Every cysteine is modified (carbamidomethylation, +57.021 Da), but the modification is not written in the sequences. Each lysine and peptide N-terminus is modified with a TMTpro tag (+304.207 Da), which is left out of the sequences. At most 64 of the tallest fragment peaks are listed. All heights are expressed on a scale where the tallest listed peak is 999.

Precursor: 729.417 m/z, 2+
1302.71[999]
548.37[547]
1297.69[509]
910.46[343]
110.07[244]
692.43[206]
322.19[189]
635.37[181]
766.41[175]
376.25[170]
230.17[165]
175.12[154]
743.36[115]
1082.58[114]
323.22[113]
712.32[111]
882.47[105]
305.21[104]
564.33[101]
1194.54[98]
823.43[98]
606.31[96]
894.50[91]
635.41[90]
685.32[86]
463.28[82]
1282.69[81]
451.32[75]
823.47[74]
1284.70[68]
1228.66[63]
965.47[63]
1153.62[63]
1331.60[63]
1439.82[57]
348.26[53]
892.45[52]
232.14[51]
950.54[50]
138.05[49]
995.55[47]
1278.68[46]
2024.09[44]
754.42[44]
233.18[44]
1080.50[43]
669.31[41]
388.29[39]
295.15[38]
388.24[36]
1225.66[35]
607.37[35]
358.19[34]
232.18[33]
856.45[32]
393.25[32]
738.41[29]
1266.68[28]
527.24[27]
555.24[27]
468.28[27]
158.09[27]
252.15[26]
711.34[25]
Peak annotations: 451.32 [y1], 548.37 [y2], 635.41 [y3], 692.43 [y4], 823.47 [y5], 894.50 [y6], 995.55 [y7], 1082.58 [y8], 376.25 [b1], 463.28 [b2], 564.33 [b3], 635.37 [b4], 766.41 [b5], 823.43 [b6], 910.46 [b7], 892.45 [b7-H2O], 348.26 [a1], 607.37 [a4], 738.41 [a5], 882.47 [a7], 305.21 [tag ion]
First choice: ASTAMGSPK, high
Modified residues: only the fixed ones; Elemental formula: C50[13C]14H110N12[15N]4O19S; Intensity explained: 40%; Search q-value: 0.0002; From protein: Tenascin (Tnc, A0A8I6AIS3); Taxon: Rattus norvegicus; Measured neutral mass: 1456.819 Da; Order taken from the database: none

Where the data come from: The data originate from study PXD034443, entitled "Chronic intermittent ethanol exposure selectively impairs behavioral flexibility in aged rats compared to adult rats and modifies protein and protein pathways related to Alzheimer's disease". The specimen is from Rattus norvegicus. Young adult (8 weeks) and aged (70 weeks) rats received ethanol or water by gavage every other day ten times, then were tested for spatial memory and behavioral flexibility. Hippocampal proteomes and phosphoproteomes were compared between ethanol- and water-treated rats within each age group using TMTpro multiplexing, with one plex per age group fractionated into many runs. The protease used was trypsin. The mass spectrometer was Q Exactive HF.